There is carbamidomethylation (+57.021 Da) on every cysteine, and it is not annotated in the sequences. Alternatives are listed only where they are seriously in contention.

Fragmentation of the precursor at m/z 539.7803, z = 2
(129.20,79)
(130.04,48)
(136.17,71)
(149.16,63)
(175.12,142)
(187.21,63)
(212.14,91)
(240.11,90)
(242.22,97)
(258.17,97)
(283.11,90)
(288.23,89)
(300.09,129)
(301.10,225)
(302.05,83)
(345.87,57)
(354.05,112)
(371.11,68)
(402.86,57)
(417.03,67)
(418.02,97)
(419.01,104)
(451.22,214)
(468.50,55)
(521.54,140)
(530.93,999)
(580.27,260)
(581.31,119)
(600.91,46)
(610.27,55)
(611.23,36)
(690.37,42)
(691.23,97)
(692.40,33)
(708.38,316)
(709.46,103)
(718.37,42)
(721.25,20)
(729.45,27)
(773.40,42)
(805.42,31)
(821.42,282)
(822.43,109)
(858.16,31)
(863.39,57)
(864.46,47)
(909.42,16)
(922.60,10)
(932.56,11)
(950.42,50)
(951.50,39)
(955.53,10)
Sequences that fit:
- QELQEYLR | 0.99
PTMs: none
Monoisotopic mass: 1077.5455 Da
Matched intensity: 60%
Cleavages seen: 7 of 7
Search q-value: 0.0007
Taxon: Danio rerio
Precursor neutral mass: 1077.546 Da
Identified fragments:
175.12,y1 +R
288.23,y2 +L
451.22,y3 +Y
580.27,y4 +E
708.38,y5 +Q
821.42,y6 +L
950.42,y7 +E
258.17,b2 +QE
371.11,b3 +L
690.37,y5-H2O
932.56,y7-H2O
240.11,b2-H2O
610.27,b5-H2O
773.40,b6-H2O
530.93,precursor-H2O²⁺
136.17,Y immonium
581.31,y4 M+1
709.46,y5 M+1
822.43,y6 M+1
951.50,y7 M+1

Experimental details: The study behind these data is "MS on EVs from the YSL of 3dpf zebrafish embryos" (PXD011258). The material is from Danio rerio. Sample conditions: material: extracellular vesicles. Peptides were generated by digestion with trypsin. The measurements used LTQ Orbitrap as the mass spectrometer and HCD for fragmentation. MS2 resolution: low (0.5 m/z tolerance).